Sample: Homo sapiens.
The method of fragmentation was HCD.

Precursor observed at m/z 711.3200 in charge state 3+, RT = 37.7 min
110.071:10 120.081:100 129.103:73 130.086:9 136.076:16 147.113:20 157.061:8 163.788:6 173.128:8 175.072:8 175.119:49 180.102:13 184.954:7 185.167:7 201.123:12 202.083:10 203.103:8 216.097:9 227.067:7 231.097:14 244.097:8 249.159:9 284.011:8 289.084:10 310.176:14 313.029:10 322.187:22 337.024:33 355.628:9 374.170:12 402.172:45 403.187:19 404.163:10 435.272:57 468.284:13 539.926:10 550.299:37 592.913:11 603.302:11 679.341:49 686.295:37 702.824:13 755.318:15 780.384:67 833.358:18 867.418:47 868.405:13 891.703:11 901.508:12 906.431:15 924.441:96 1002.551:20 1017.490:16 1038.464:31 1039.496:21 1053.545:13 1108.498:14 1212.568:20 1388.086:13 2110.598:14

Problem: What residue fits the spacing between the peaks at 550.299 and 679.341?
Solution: The gap comes to 129.042. The residue that fits is glutamate (E), residue mass 129.043.

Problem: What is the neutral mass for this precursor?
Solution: 2130.938 Da, from (m/z − 1.00728) × 3.

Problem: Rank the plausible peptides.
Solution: LM[Oxidation]HSSNFSSSNGSTEDLFR
Match confidence: 0.99

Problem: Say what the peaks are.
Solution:
m/z 175.12: y1
m/z 322.19: y2
m/z 435.27: y3
m/z 550.30: y4
m/z 679.34: y5
m/z 780.38: y6
m/z 867.42: y7
m/z 924.44: y8
m/z 686.30: b6
m/z 833.36: b7
m/z 906.43: y8-H2O
m/z 1108.50: y10-NH3
m/z 157.06: int(SS-H2O)
m/z 175.07: int(SS)
m/z 202.08: int(SN)
m/z 203.10: int(TE-CO)
m/z 231.10: int(TE)
m/z 110.07: imm(H)
m/z 120.08: imm(F)

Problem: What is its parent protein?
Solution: Rab11 family-interacting protein 4 (RAB11FIP4, Q86YS3), residues 312 to 330.

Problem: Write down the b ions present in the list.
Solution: b6 and b7.

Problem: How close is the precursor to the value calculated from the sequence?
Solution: Since the calculated m/z is 711.3165, the error works out to +4.9 ppm.

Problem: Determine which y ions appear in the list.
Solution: y1, y2, y3, y4, y5, y6, y7 and y8.